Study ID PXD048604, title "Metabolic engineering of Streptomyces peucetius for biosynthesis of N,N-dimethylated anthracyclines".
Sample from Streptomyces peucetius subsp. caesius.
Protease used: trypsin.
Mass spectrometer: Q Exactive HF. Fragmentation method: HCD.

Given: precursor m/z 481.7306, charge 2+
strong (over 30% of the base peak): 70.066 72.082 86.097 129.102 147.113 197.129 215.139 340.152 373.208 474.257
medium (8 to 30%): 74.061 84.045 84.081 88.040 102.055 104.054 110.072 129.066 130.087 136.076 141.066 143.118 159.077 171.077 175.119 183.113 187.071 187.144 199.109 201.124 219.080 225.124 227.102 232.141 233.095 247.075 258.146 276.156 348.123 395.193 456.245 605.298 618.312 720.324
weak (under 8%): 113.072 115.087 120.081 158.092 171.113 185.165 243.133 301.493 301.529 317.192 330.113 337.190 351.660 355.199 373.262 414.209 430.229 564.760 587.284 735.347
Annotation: {"y1": 147.113, "y2": 276.156, "y3": 373.208, "y4": 474.257, "y5": 605.298, "y6": 720.324, "b2": 243.133, "y1-H2O": 129.102, "y1-NH3": 130.087, "y2-H2O": 258.146, "y3-H2O": 355.199, "y4-H2O": 456.245, "y5-H2O": 587.284, "y6-H2O++": 351.660, "b2-H2O": 225.124, "b3-H2O": 340.152, "a1": 102.055, "a2": 215.139, "int TP-CO": 171.113, "int TP": 199.109, "int DM-CO": 219.080, "int PE": 227.102, "int MT": 233.095, "int DM": 247.075, "int DMT-H2O": 330.113, "int DMT": 348.123, "imm. P": 70.066, "imm. T": 74.061, "imm. E-H2O": 84.045, "imm. K-NH3": 84.081, "imm. L/I": 86.097, "imm. D": 88.040, "imm. M": 104.054}
Peptide: ELDMTPEK (very high)
Chemical formula: C40H67N9O16S
Calculated mass: 961.4426 Da
Precursor error: +4.2 ppm
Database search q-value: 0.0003
From protein: RNA polymerase sigma factor SigA (sigA, A0ABY6ID11)
Residues: 392-399
Species: Streptomyces peucetius
Measured neutral mass: 961.447 Da
Order not fixed by the main ion series: E1-L2